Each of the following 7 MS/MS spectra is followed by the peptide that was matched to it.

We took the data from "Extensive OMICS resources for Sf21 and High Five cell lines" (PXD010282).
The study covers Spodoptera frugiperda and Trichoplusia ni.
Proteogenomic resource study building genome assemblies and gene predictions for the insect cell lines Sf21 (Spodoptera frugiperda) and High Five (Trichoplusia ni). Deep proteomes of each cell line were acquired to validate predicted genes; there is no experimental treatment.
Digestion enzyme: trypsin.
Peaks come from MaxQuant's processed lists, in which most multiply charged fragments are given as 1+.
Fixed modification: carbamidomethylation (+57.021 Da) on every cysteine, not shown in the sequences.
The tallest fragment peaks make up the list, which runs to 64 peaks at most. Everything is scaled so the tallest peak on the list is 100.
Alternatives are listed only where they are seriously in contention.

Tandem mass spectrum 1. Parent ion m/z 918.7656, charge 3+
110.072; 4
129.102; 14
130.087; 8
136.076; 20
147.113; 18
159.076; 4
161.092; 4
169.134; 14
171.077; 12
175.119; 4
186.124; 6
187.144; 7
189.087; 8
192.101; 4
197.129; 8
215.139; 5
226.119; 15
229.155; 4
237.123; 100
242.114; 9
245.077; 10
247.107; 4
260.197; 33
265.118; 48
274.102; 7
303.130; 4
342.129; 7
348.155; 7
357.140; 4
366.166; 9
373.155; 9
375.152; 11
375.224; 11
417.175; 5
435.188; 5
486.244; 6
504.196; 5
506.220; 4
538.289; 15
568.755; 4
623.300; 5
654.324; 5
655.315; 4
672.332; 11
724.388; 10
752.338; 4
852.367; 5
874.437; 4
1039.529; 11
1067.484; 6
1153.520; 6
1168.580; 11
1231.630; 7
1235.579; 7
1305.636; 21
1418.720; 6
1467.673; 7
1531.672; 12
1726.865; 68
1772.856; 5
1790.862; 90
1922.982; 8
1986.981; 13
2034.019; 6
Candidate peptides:
1) TYTSADEPVPQM(+15.99)LHESEVSVYDLK [99%]
Share of listed intensity explained: 82%
Observed mass: 2753.275 Da
Ions assigned:
110.072; 4 [imm H]
129.102; 14 [y1-H2O]
130.087; 8 [y1-NH3]
136.076; 20 [imm Y]
147.113; 18 [y1]
159.076; 4 [int. SA]
161.092; 4 [int. TS-CO]
169.134; 14 [int. PV-CO]
171.077; 12 [int. TS-H2O]
175.119; 4 [?]
186.124; 6 [?]
187.144; 7 [?]
189.087; 8 [int. TS]
192.101; 4 [?]
197.129; 8 [int. PV]
215.139; 5 [?]
226.119; 15 [int. PQ]
229.155; 4 [?]
237.123; 100 [a2]
242.114; 9 [?]
245.077; 10 [int. DE]
247.107; 4 [b2-H2O]
260.197; 33 [y2]
265.118; 48 [b2]
274.102; 7 [int. SAD]
303.130; 4 [?]
342.129; 7 [int. DEP]
348.155; 7 [b3-H2O]
357.140; 4 [?]
366.166; 9 [b3]
373.155; 9 [int. PQM(+15.99)]
375.152; 11 [int. TSAD]
375.224; 11 [y3]
417.175; 5 [?]
435.188; 5 [b4-H2O]
486.244; 6 [?]
504.196; 5 [?]
506.220; 4 [b5-H2O]
538.289; 15 [y4]
568.755; 4 [?]
623.300; 5 [int. PQM(+15.99)LH]
654.324; 5 [?]
655.315; 4 [?]
672.332; 11 [?]
724.388; 10 [y6]
752.338; 4 [int. PQM(+15.99)LHE]
852.367; 5 [?]
874.437; 4 [?]
1039.529; 11 [y9]
1067.484; 6 [?]
1153.520; 6 [?]
1168.580; 11 [y10]
1231.630; 7 [?]
1235.579; 7 [?]
1305.636; 21 [y11]
1418.720; 6 [y12]
1467.673; 7 [?]
1531.672; 12 [?]
1726.865; 68 [y15-CH4SO]
1772.856; 5 [y15-H2O]
1790.862; 90 [y15]
1922.982; 8 [y17-CH4SO]
1986.981; 13 [y17]
2034.019; 6 [?]

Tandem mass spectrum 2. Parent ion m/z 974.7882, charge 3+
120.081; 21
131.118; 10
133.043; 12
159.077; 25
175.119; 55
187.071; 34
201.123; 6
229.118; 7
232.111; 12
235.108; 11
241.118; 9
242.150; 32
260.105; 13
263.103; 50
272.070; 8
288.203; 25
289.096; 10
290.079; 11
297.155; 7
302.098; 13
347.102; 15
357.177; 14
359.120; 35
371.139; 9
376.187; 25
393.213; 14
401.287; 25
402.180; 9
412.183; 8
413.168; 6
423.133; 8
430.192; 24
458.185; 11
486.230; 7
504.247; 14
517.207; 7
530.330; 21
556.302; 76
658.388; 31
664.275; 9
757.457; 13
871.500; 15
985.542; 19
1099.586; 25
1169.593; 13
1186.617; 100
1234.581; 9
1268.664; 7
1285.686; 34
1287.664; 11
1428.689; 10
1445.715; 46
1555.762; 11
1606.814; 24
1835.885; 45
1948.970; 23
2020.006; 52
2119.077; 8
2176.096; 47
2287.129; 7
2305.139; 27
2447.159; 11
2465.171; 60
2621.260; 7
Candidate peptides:
1) DADGVCEGVAIGGDRYPGTTFIDHLMR [99%]
Share of listed intensity explained: 57%
Observed mass: 2921.343 Da
Ions assigned:
120.081; 21 [imm F]
131.118; 10 [?]
133.043; 12 [imm C(cam)]
159.077; 25 [a2]
175.119; 55 [y1]
187.071; 34 [b2]
201.123; 6 [int. ID-CO]
229.118; 7 [int. ID]
232.111; 12 [int. VC-CO]
235.108; 11 [?]
241.118; 9 [?]
242.150; 32 [int. AIG]
260.105; 13 [int. VC]
263.103; 50 [?]
272.070; 8 [int. CE-H2O]
288.203; 25 [?]
289.096; 10 [?]
290.079; 11 [int. CE]
297.155; 7 [?]
302.098; 13 [b3]
347.102; 15 [int. CEG]
357.177; 14 [int. EGVA]
359.120; 35 [b4]
371.139; 9 [?]
376.187; 25 [int. FID]
393.213; 14 [?]
401.287; 25 [?]
402.180; 9 [?]
412.183; 8 [?]
413.168; 6 [?]
423.133; 8 [?]
430.192; 24 [a5]
458.185; 11 [b5]
486.230; 7 [?]
504.247; 14 [int. PGTTF]
517.207; 7 [?]
530.330; 21 [?]
556.302; 76 [y4]
658.388; 31 [?]
664.275; 9 [?]
757.457; 13 [?]
871.500; 15 [?]
985.542; 19 [?]
1099.586; 25 [?]
1169.593; 13 [?]
1186.617; 100 [?]
1234.581; 9 [?]
1268.664; 7 [?]
1285.686; 34 [?]
1287.664; 11 [?]
1428.689; 10 [?]
1445.715; 46 [?]
1555.762; 11 [?]
1606.814; 24 [y13]
1835.885; 45 [y16]
1948.970; 23 [y17]
2020.006; 52 [y18]
2119.077; 8 [y19]
2176.096; 47 [y20]
2287.129; 7 [y21-H2O]
2305.139; 27 [y21]
2447.159; 11 [y22-H2O]
2465.171; 60 [y22]
2621.260; 7 [y24]

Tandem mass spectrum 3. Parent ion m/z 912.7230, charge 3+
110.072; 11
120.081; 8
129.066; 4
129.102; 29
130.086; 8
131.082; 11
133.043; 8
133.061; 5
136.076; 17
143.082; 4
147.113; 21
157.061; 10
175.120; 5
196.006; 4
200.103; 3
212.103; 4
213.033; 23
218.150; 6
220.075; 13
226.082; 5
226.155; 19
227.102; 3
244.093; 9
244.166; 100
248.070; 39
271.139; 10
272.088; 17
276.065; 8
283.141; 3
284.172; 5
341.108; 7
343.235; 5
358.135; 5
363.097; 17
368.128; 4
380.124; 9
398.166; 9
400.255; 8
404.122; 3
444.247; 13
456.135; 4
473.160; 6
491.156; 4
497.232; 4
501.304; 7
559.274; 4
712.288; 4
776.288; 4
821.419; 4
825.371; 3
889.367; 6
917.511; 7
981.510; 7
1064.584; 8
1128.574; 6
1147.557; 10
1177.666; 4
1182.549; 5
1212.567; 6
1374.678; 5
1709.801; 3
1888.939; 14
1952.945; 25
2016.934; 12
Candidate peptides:
1) SCDQNDPM(+15.99)ACHYLFGM(+15.99)YLTGVPK [99%]
Share of listed intensity explained: 65%
Observed mass: 2735.147 Da
Ions assigned:
110.072; 11 [imm H]
120.081; 8 [imm F]
129.066; 4 [?]
129.102; 29 [y1-H2O]
130.086; 8 [y1-NH3]
131.082; 11 [?]
133.043; 8 [imm C(cam)]
133.061; 5 [?]
136.076; 17 [imm Y]
143.082; 4 [?]
147.113; 21 [y1]
157.061; 10 [?]
175.120; 5 [?]
196.006; 4 [?]
200.103; 3 [?]
212.103; 4 [?]
213.033; 23 [?]
218.150; 6 [?]
220.075; 13 [a2]
226.082; 5 [?]
226.155; 19 [y2-H2O]
227.102; 3 [?]
244.093; 9 [int. DQ]
244.166; 100 [y2]
248.070; 39 [b2]
271.139; 10 [?]
272.088; 17 [?]
276.065; 8 [int. CD]
283.141; 3 [?]
284.172; 5 [?]
341.108; 7 [?]
343.235; 5 [y3]
358.135; 5 [int. DQN]
363.097; 17 [b3]
368.128; 4 [int. GM(+15.99)Y]
380.124; 9 [?]
398.166; 9 [?]
400.255; 8 [y4]
404.122; 3 [int. CDQ]
444.247; 13 [?]
456.135; 4 [?]
473.160; 6 [int. DQND]
491.156; 4 [b4]
497.232; 4 [?]
501.304; 7 [y5]
559.274; 4 [?]
712.288; 4 [?]
776.288; 4 [int. PM(+15.99)ACHY]
821.419; 4 [?]
825.371; 3 [?]
889.367; 6 [?]
917.511; 7 [y9-CH4SO]
981.510; 7 [y9]
1064.584; 8 [y10-CH4SO]
1128.574; 6 [y10]
1147.557; 10 [?]
1177.666; 4 [y11-CH4SO]
1182.549; 5 [?]
1212.567; 6 [?]
1374.678; 5 [?]
1709.801; 3 [?]
1888.939; 14 [?]
1952.945; 25 [y17-CH4SO]
2016.934; 12 [y17]

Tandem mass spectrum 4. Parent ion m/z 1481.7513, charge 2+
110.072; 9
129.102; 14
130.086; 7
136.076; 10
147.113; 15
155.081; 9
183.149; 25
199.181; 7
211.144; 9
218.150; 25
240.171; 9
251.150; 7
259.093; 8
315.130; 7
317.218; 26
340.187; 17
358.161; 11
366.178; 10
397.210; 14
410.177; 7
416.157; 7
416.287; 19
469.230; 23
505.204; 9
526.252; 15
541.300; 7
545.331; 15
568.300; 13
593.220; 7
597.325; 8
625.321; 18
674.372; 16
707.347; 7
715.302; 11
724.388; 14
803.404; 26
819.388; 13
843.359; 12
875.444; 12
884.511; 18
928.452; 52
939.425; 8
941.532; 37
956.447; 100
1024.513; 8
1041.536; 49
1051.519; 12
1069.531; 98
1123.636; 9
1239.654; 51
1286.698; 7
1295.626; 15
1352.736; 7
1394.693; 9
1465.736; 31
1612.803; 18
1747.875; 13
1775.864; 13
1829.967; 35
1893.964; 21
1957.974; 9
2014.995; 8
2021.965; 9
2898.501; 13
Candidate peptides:
1) ILQGEYDHLPEVAFYM(+15.99)VGPIEEVVAK [99%]
Share of listed intensity explained: 80%
Observed mass: 2961.488 Da
Ions assigned:
110.072; 9 [imm H]
129.102; 14 [y1-H2O]
130.086; 7 [y1-NH3]
136.076; 10 [imm Y]
147.113; 15 [y1]
155.081; 9 [int. GP]
183.149; 25 [int. LP-CO]
199.181; 7 [a2]
211.144; 9 [int. LP]
218.150; 25 [y2]
240.171; 9 [?]
251.150; 7 [int. HL]
259.093; 8 [int. EE]
315.130; 7 [int. QGE]
317.218; 26 [y3]
340.187; 17 [int. LPE]
358.161; 11 [int. EEV]
366.178; 10 [int. DHL]
397.210; 14 [int. PEVA]
410.177; 7 [int. YM(+15.99)V]
416.157; 7 [int. YDH]
416.287; 19 [y4]
469.230; 23 [int. PIEE]
505.204; 9 [?]
526.252; 15 [?]
541.300; 7 [b5]
545.331; 15 [y5]
568.300; 13 [int. PIEEV]
593.220; 7 [?]
597.325; 8 [?]
625.321; 18 [?]
674.372; 16 [y6]
707.347; 7 [?]
715.302; 11 [?]
724.388; 14 [?]
803.404; 26 [?]
819.388; 13 [b7]
843.359; 12 [?]
875.444; 12 [?]
884.511; 18 [y8]
928.452; 52 [a8]
939.425; 8 [b8-NH3]
941.532; 37 [y9]
956.447; 100 [b8]
1024.513; 8 [?]
1041.536; 49 [a9]
1051.519; 12 [b9-H2O]
1069.531; 98 [b9]
1123.636; 9 [y11-CH4SO]
1239.654; 51 [?]
1286.698; 7 [y12-CH4SO]
1295.626; 15 [b11]
1352.736; 7 [?]
1394.693; 9 [b12]
1465.736; 31 [b13]
1612.803; 18 [b14]
1747.875; 13 [a15]
1775.864; 13 [b15]
1829.967; 35 [y17-CH4SO]
1893.964; 21 [y17]
1957.974; 9 [b17-CH4SO]
2014.995; 8 [b18-CH4SO]
2021.965; 9 [b17]
2898.501; 13 [?]

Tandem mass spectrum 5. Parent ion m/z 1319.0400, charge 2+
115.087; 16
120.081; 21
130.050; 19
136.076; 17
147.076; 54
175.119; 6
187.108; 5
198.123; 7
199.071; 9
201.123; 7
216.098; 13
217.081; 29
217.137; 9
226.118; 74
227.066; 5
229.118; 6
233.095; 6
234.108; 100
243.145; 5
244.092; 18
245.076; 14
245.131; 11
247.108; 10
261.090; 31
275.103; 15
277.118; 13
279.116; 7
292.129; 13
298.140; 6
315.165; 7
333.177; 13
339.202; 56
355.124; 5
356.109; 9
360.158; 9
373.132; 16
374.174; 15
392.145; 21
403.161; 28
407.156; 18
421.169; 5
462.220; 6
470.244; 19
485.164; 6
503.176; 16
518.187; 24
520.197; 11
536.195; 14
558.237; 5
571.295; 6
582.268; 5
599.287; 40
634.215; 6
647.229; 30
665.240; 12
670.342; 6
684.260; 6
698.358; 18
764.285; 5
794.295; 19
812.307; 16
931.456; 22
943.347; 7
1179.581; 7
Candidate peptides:
1) EYQDEFMFNDGSGDAPQLMEVSQ [90%]
Share of listed intensity explained: 87%
From protein: RuvB-like helicase (LOC118281057, A0A9R0EZE3)
Residues: 444-466
Observed mass: 2636.065 Da
Ions assigned:
115.087; 16 [?]
120.081; 21 [imm F]
130.050; 19 [y1-NH3]
136.076; 17 [imm Y]
147.076; 54 [y1]
175.119; 6 [?]
187.108; 5 [int. VS]
198.123; 7 [int. PQ-CO]
199.071; 9 [?]
201.123; 7 [int. EV-CO]
216.098; 13 [y2-H2O]
217.081; 29 [y2-NH3]
217.137; 9 [int. LM-CO]
226.118; 74 [int. PQ]
227.066; 5 [int. DE-H2O]
229.118; 6 [int. EV]
233.095; 6 [int. ME-CO]
234.108; 100 [y2]
243.145; 5 [?]
244.092; 18 [int. QD]
245.076; 14 [int. DE]
245.131; 11 [int. LM]
247.108; 10 [?]
261.090; 31 [int. ME]
275.103; 15 [b2-H2O]
277.118; 13 [int. EF]
279.116; 7 [int. FM]
292.129; 13 [int. YQ]
298.140; 6 [?]
315.165; 7 [y3-H2O]
333.177; 13 [y3]
339.202; 56 [int. PQL]
355.124; 5 [int. QDE-H2O]
356.109; 9 [?]
360.158; 9 [int. MEV]
373.132; 16 [int. QDE]
374.174; 15 [int. LME]
392.145; 21 [int. DEF]
403.161; 28 [b3-H2O]
407.156; 18 [int. YQD]
421.169; 5 [b3]
462.220; 6 [y4]
470.244; 19 [int. PQLM]
485.164; 6 [?]
503.176; 16 [?]
518.187; 24 [b4-H2O]
520.197; 11 [?]
536.195; 14 [b4]
558.237; 5 [?]
571.295; 6 [?]
582.268; 5 [?]
599.287; 40 [int. PQLME]
634.215; 6 [?]
647.229; 30 [b5-H2O]
665.240; 12 [b5]
670.342; 6 [?]
684.260; 6 [?]
698.358; 18 [int. PQLMEV]
764.285; 5 [?]
794.295; 19 [b6-H2O]
812.307; 16 [b6]
931.456; 22 [y8]
943.347; 7 [b7]
1179.581; 7 [?]

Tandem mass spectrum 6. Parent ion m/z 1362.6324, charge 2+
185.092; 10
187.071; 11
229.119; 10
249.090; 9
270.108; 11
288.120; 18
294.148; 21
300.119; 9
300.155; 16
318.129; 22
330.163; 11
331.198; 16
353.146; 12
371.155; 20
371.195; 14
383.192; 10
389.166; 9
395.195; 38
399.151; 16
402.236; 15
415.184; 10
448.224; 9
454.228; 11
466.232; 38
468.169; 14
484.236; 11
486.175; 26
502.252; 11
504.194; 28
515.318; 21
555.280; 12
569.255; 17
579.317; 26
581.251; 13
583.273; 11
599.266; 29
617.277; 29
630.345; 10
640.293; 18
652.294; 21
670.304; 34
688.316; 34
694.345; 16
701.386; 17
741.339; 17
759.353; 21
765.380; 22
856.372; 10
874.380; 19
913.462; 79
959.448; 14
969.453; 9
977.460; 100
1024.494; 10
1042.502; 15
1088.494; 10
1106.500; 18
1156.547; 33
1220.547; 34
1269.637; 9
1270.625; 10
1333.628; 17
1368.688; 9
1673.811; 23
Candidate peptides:
1) DATTDLAADLGTM(+15.99)VINEPDADLATM(+15.99)K [99%]
Share of listed intensity explained: 84%
From protein: non-specific serine/threonine protein kinase (LOC118277583, A0A9R0DGG8)
Residues: 386-411
Observed mass: 2723.250 Da
Ions assigned:
185.092; 10 [?]
187.071; 11 [b2]
229.119; 10 [int. DL]
249.090; 9 [int. TM(+15.99)]
270.108; 11 [b3-H2O]
288.120; 18 [b3]
294.148; 21 [y2]
300.119; 9 [int. TTD-H2O]
300.155; 16 [int. DLA]
318.129; 22 [int. TTD]
330.163; 11 [int. TDL]
331.198; 16 [y3-CH4SO]
353.146; 12 [?]
371.155; 20 [b4-H2O]
371.195; 14 [int. DLAA]
383.192; 10 [?]
389.166; 9 [b4]
395.195; 38 [y3]
399.151; 16 [int. PDAD]
402.236; 15 [y4-CH4SO]
415.184; 10 [int. DADL]
448.224; 9 [y4-H2O]
454.228; 11 [int. INEP]
466.232; 38 [y4]
468.169; 14 [?]
484.236; 11 [?]
486.175; 26 [?]
502.252; 11 [?]
504.194; 28 [b5]
515.318; 21 [y5-CH4SO]
555.280; 12 [?]
569.255; 17 [?]
579.317; 26 [y5]
581.251; 13 [?]
583.273; 11 [int. PDADLA]
599.266; 29 [b6-H2O]
617.277; 29 [b6]
630.345; 10 [y6-CH4SO]
640.293; 18 [?]
652.294; 21 [?]
670.304; 34 [b7-H2O]
688.316; 34 [b7]
694.345; 16 [y6]
701.386; 17 [y7-CH4SO]
741.339; 17 [b8-H2O]
759.353; 21 [b8]
765.380; 22 [y7]
856.372; 10 [b9-H2O]
874.380; 19 [b9]
913.462; 79 [y9-CH4SO]
959.448; 14 [y9-H2O]
969.453; 9 [b10-H2O]
977.460; 100 [y9]
1024.494; 10 [?]
1042.502; 15 [y10-CH4SO]
1088.494; 10 [y10-H2O]
1106.500; 18 [y10]
1156.547; 33 [y11-CH4SO]
1220.547; 34 [y11]
1269.637; 9 [y12-CH4SO]
1270.625; 10 [?]
1333.628; 17 [y12]
1368.688; 9 [?]
1673.811; 23 [y16-CH4SO]

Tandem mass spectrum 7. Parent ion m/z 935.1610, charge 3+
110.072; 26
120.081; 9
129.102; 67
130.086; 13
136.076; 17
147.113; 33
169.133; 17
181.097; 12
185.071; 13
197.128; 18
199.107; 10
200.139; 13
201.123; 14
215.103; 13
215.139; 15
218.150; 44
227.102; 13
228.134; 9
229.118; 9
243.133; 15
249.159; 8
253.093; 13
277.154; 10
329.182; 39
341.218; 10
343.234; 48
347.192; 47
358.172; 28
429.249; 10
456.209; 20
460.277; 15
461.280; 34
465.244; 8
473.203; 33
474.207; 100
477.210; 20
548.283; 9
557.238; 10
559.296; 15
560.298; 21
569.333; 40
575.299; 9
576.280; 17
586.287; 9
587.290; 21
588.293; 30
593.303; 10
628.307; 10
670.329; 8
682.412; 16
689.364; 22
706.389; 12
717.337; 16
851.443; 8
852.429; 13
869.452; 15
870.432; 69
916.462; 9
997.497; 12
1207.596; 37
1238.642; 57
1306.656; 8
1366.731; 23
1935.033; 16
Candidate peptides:
1) QLHDVLYPTQEIKPVNMDIPEPVK [90%]
Share of listed intensity explained: 38%
Observed mass: 2802.461 Da
Ions assigned:
110.072; 26 [imm H]
120.081; 9 [?]
129.102; 67 [y1-H2O]
130.086; 13 [y1-NH3]
136.076; 17 [imm Y]
147.113; 33 [y1]
169.133; 17 [?]
181.097; 12 [?]
185.071; 13 [?]
197.128; 18 [?]
199.107; 10 [?]
200.139; 13 [?]
201.123; 14 [?]
215.103; 13 [?]
215.139; 15 [?]
218.150; 44 [?]
227.102; 13 [?]
228.134; 9 [?]
229.118; 9 [?]
243.133; 15 [?]
249.159; 8 [?]
253.093; 13 [?]
277.154; 10 [?]
329.182; 39 [?]
341.218; 10 [?]
343.234; 48 [y3]
347.192; 47 [?]
358.172; 28 [?]
429.249; 10 [?]
456.209; 20 [int. PTQE]
460.277; 15 [?]
461.280; 34 [?]
465.244; 8 [int. LHDV]
473.203; 33 [?]
474.207; 100 [?]
477.210; 20 [b4-NH3]
548.283; 9 [?]
557.238; 10 [int. PVNMD]
559.296; 15 [?]
560.298; 21 [?]
569.333; 40 [y5]
575.299; 9 [b5-H2O]
576.280; 17 [b5-NH3]
586.287; 9 [?]
587.290; 21 [?]
588.293; 30 [?]
593.303; 10 [b5]
628.307; 10 [?]
670.329; 8 [?]
682.412; 16 [y6]
689.364; 22 [b6-NH3]
706.389; 12 [b6]
717.337; 16 [?]
851.443; 8 [b7-H2O]
852.429; 13 [b7-NH3]
869.452; 15 [b7]
870.432; 69 [?]
916.462; 9 [?]
997.497; 12 [?]
1207.596; 37 [?]
1238.642; 57 [y11]
1306.656; 8 [?]
1366.731; 23 [y12]
1935.033; 16 [y17]